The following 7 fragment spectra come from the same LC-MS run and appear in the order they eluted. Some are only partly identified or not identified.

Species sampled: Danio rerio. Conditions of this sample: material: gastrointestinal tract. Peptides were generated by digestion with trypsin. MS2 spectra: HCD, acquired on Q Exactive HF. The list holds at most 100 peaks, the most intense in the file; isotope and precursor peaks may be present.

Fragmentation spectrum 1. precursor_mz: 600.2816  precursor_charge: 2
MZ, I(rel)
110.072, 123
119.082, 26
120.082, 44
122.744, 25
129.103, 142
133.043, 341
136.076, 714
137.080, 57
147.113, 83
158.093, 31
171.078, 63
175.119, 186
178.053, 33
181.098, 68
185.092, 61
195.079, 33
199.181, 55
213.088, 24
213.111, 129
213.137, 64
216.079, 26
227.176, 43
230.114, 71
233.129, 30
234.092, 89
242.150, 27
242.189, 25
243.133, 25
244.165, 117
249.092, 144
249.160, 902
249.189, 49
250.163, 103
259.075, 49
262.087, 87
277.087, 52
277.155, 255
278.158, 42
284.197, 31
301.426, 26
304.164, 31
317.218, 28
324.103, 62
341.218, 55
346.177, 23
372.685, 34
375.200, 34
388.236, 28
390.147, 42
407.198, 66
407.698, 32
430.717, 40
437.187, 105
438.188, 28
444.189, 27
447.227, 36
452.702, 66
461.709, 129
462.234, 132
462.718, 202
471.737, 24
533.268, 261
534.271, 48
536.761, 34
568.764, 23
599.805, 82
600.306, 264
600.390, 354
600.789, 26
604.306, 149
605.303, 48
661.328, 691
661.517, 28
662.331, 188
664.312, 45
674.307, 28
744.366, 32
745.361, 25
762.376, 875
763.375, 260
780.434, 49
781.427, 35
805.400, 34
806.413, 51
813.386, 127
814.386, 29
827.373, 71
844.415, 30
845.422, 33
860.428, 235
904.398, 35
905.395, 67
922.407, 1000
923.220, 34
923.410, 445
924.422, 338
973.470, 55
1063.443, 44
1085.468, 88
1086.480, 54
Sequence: LYC[Carbamidomethyl]TGAASAER as its M+1 isotope [0.99]
Monoisotopic mass: 1197.5448 Da | Observed mass: 1198.549 Da (M+1 peak) | Stretches of unproven order: none
Fragment annotation: y1 at 175.119 | y2 at 304.164 | y3 at 375.200 | y4 at 462.234 | y5 at 533.268 | y6 at 604.306 | y7 at 661.328 | y8 at 762.376 | y9 at 922.407 | y9(2+) at 461.709 | y10 at 1085.468 | b2 at 277.155 | b3 at 437.187 | y1-NH3 at 158.093 | y8-H2O at 744.366 | y8-H2O(2+) at 372.685 | y9-H2O at 904.398 | y9-H2O(2+) at 452.702 | a2 at 249.160 | int TGA at 230.114 | int C[Carbamidomethyl]T-CO at 234.092 | int C[Carbamidomethyl]T at 262.087 | int YC[Carbamidomethyl] at 324.103 | int C[Carbamidomethyl]TGA at 390.147 | immonium C(cam) at 133.043 | immonium Y at 136.076 | immonium Y M+1 at 137.080 | a2 M+1 at 250.163 | b2 M+1 at 278.158 | b3 M+1 at 438.188 | y5 M+1 at 534.271 | y7 M+1 at 662.331 | y8 M+1 at 763.375 | y9-H2O M+1 at 905.395 | y9 M+1 at 923.410 | y10 M+1 at 1086.480

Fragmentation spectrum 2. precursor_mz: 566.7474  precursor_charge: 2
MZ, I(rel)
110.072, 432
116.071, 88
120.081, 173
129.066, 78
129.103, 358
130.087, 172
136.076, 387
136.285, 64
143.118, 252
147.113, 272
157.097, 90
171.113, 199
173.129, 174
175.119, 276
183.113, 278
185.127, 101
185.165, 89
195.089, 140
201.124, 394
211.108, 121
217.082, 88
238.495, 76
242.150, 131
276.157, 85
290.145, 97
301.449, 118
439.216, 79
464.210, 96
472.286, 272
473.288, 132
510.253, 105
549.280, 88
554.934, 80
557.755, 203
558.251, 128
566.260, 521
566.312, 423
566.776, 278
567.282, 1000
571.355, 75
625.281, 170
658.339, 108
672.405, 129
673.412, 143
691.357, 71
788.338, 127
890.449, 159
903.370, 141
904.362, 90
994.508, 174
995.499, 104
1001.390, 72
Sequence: EVDYDAYEK as its M+1 isotope [0.99]
Monoisotopic mass: 1130.4768 Da | Observed mass: 1131.480 Da (M+1 peak) | Stretches of unproven order: E1-V2
Fragment annotation: y1 at 147.113 | y2 at 276.157 | y3 at 439.216 | y4 at 510.253 | y5 at 625.281 | y6 at 788.338 | y7 at 903.370 | y1-H2O at 129.103 | y1-NH3 at 130.087 | b2-H2O at 211.108 | a2 at 201.124 | immonium Y at 136.076

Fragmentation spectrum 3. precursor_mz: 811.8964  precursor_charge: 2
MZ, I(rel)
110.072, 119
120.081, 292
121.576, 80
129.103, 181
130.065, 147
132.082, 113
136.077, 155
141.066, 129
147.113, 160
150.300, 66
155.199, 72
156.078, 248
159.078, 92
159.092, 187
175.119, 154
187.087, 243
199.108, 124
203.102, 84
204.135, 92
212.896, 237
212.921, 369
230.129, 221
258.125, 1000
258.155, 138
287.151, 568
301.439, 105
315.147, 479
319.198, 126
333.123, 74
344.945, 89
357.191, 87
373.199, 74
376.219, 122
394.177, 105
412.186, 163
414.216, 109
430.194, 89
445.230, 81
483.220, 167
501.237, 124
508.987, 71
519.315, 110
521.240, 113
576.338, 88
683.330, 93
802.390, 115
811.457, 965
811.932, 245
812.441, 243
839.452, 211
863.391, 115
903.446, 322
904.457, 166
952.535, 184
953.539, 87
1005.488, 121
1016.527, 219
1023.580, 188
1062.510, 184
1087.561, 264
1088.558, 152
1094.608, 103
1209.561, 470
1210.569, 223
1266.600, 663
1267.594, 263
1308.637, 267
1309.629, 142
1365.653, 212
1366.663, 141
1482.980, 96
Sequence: AWVGFD[Carbamidomethyl]NQESITAK [0.35]; else AWVGFDNQE[Carbamidomethyl]SITAK [0.30]
Localization is not certain.
Observed mass: 1621.778 Da
Fragment annotation, assuming the first: y1 at 147.113 | y3 at 319.198 | y5 at 519.315 | y9 at 1062.510 | y10 at 1209.561 | y11 at 1266.600 | y12 at 1365.653 | y12(2+) at 683.330 | b2 at 258.125 | b3 at 357.191 | b4 at 414.216 | y1-H2O at 129.103 | a2 at 230.129 | immonium F at 120.081 | immonium W at 159.092 | y10 M+1 at 1210.569 | y11 M+1 at 1267.594 | y12 M+1 at 1366.663

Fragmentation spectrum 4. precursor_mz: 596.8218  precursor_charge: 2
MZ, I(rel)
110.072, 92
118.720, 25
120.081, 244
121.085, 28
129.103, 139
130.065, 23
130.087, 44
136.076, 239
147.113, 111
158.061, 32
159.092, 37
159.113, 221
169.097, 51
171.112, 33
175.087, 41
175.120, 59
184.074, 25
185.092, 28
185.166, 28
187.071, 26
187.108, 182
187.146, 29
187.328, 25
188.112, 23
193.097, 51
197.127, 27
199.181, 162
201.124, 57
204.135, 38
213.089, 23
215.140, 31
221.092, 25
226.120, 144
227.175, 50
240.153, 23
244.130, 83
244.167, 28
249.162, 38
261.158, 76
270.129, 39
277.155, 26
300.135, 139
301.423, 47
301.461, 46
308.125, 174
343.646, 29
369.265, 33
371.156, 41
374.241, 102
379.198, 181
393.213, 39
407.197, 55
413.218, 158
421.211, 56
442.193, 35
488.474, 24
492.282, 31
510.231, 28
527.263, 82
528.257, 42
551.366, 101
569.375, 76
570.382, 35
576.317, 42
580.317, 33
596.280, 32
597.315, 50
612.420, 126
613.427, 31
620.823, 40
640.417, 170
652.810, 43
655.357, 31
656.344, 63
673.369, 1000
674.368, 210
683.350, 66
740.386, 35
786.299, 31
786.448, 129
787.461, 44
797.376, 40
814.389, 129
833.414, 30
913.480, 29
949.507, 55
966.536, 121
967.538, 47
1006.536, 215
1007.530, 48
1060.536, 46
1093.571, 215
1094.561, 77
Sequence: VSGYIPW[Oxidation]INK [0.75]
Observed mass: 1191.629 Da
Fragment annotation: y1 at 147.113 | y2 at 261.158 | y3 at 374.241 | y4 at 576.317 | y5 at 673.369 | y6 at 786.448 | y7 at 949.507 | y8 at 1006.536 | y9 at 1093.571 | b2 at 187.108 | b3 at 244.130 | b4 at 407.197 | y1-H2O at 129.103 | y1-NH3 at 130.087 | y5-NH3 at 656.344 | b2-H2O at 169.097 | b3-H2O at 226.120 | a2 at 159.113 | a4 at 379.198 | int GY-CO at 193.097 | int GY at 221.092 | int YI-CO at 249.162 | int YI at 277.155 | int PW[Oxidation] at 300.135 | int SGY at 308.125 | int IPW[Oxidation] at 413.218 | int SGYI at 421.211 | int PW[Oxidation]IN at 527.263 | immonium Y at 136.076 | immonium W at 159.092 | b2 M+1 at 188.112 | y5 M+1 at 674.368

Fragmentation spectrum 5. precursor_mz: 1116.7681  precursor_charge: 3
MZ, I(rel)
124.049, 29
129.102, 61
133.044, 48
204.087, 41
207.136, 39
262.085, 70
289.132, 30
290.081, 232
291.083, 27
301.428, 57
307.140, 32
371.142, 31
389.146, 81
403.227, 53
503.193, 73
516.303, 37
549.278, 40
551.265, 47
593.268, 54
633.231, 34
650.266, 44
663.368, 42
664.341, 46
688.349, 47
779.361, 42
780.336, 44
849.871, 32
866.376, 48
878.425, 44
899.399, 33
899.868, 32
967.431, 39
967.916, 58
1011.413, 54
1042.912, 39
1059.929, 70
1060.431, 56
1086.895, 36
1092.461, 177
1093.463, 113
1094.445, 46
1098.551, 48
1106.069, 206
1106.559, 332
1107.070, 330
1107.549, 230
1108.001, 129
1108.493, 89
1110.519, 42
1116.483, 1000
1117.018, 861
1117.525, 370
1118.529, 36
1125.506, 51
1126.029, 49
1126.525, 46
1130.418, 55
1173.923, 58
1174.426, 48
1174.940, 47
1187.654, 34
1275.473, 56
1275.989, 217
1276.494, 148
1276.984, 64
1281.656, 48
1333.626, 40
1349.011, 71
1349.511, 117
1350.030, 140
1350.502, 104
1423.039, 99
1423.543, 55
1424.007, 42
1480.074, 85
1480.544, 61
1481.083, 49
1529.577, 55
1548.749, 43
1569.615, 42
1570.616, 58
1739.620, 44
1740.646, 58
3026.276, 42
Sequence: C[Carbamidomethyl]EVNFFGFSSSGC[Carbamidomethyl]KPC[Carbamidomethyl]DC[Carbamidomethyl]DPEGSESAQC[Carbamidomethyl]K as its M+2 isotope [0.90]
Monoisotopic mass: 3345.2777 Da | Observed mass: 3347.282 Da (M+2 peak) | Stretches of unproven order: C1-E2, G7-S11, G12-K14, P15-D19, P20-E21, G22-E24, S25-Q27, C28-K29
Fragment annotation: y2 at 307.140 | y5 at 593.268 | y8 at 866.376 | y10 at 1092.461 | y15 at 1739.620 | y18(2+) at 1042.912 | y23(2+) at 1275.473 | y24(2+) at 1349.011 | b2 at 290.081 | b3 at 389.146 | b4 at 503.193 | b5 at 650.266 | y1-H2O at 129.102 | y2-H2O at 289.132 | b3-H2O at 371.142 | b5-NH3 at 633.231 | a1 at 133.044 | a2 at 262.085 | b2 M+1 at 291.083 | y10 M+1 at 1093.463 | y24(2+) M+1 at 1349.511

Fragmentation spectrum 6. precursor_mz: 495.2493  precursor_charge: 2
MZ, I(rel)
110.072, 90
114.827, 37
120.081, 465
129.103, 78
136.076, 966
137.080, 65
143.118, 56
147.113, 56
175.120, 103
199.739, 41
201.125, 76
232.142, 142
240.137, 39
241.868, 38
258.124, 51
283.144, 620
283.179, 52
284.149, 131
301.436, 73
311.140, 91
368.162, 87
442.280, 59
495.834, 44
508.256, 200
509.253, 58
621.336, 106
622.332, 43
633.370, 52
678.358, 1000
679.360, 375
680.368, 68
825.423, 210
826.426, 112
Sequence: YFGLFEGR as its M+1 isotope [0.99]
Monoisotopic mass: 987.4814 Da | Observed mass: 988.484 Da (M+1 peak) | Stretches of unproven order: F5-E6
Fragment annotation: y1 at 175.120 | y2 at 232.142 | y4 at 508.256 | y5 at 621.336 | y6 at 678.358 | y7 at 825.423 | b2 at 311.140 | b3 at 368.162 | a2 at 283.144 | immonium F at 120.081 | immonium Y at 136.076 | immonium Y M+1 at 137.080 | a2 M+1 at 284.149 | y6 M+1 at 679.360 | y6 M+2 at 680.368 | y7 M+1 at 826.426

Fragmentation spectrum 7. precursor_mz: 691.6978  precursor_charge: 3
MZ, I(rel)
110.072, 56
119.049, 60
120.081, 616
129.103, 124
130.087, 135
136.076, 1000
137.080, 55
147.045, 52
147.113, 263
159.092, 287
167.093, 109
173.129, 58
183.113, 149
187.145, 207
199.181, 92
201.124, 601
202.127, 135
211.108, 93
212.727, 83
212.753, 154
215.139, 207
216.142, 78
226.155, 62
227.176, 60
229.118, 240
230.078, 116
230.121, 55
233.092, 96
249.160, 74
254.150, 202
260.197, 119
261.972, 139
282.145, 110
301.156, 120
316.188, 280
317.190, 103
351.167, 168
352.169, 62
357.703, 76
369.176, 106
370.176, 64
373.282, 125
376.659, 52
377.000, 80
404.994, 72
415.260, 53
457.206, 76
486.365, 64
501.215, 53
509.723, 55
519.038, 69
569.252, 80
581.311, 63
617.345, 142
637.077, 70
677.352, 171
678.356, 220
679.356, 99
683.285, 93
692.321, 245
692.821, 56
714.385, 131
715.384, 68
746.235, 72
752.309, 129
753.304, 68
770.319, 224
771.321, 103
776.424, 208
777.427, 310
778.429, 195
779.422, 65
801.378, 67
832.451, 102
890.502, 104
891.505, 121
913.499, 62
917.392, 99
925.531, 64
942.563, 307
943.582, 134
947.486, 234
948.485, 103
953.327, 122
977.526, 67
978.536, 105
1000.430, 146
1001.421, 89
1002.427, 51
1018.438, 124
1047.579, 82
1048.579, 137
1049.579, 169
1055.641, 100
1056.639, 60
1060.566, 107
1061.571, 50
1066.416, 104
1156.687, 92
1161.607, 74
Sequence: H[Carbamidomethyl]PNYNSFTINNDILLIK [0.70]
Observed mass: 2072.072 Da
Fragment annotation: y1 at 147.113 | y2 at 260.197 | y3 at 373.282 | y3(2+) at 187.145 | y4 at 486.365 | y8 at 942.563 | y9 at 1055.641 | y10 at 1156.687 | b4 at 569.252 | b5 at 683.285 | b6 at 770.319 | b7 at 917.392 | b8 at 1018.438 | b8(2+) at 509.723 | y1-H2O at 129.103 | y1-NH3 at 130.087 | y8-NH3 at 925.531 | b6-H2O at 752.309 | b6-H2O(2+) at 376.659 | b8-H2O at 1000.430 | b8-NH3 at 1001.421 | b8-NH3(2+) at 501.215 | a1 at 167.093 | int INND at 457.206 | immonium H at 110.072 | immonium F at 120.081 | immonium Y at 136.076 | immonium Y M+1 at 137.080 | b6 M+1 at 771.321 | b8-NH3 M+1 at 1002.427 | y9 M+1 at 1056.639